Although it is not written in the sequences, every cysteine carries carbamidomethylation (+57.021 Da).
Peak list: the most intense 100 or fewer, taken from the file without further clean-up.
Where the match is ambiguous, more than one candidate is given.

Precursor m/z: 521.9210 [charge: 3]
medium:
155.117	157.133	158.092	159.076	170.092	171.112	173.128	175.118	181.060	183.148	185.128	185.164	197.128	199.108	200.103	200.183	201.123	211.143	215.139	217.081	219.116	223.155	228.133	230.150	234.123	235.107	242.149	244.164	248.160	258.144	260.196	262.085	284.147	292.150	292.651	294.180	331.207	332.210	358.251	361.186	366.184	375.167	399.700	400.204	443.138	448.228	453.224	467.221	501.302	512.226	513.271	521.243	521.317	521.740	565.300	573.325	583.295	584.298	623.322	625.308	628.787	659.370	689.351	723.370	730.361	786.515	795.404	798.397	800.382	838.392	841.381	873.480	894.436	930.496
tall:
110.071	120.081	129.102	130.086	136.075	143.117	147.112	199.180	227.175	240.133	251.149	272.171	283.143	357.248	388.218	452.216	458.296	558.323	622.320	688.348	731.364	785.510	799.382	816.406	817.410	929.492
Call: NM[Oxidation]LHITDTGIGM[Oxidation]TK [99%]
Share of listed intensity explained: 29%
Cleavages seen: 11 of 13
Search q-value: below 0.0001
Organism: Danio rerio
Fragment assignments: y1-H2O 129.102 | y4 452.216 | y1 147.112 | y4-CH4SO 388.218 | y6 622.320 | y1-NH3 130.086 | imm(H) 110.071 | y6-CH4SO 558.323 | b4 512.226 | y2 248.160 | y5 565.300 | y4+i 453.224 | b2 262.085 | y5-CH4SO 501.302 | y7-CH4SO 659.370 | b5 625.308 | y7 723.370 | y6+i 623.322 | b7 841.381 | y2-H2O 230.150 | b4-CH4SO 448.228 | y8 838.392 | b3 375.167
Probable second peptide in the scan: ILQDDTPIK/2 at m/z 521.79, with b2 227.175 | y2 260.196 | y3 357.248 | y4 458.296 | y5 573.325 | y6 688.348 | y7 816.406 | y8 929.492

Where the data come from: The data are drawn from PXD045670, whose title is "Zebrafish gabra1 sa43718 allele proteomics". The sample was taken from Danio rerio. Recorded for this sample: material: whole brain homogenate. The peptides come from proteins digested with trypsin. Instrument for these spectra: Q Exactive.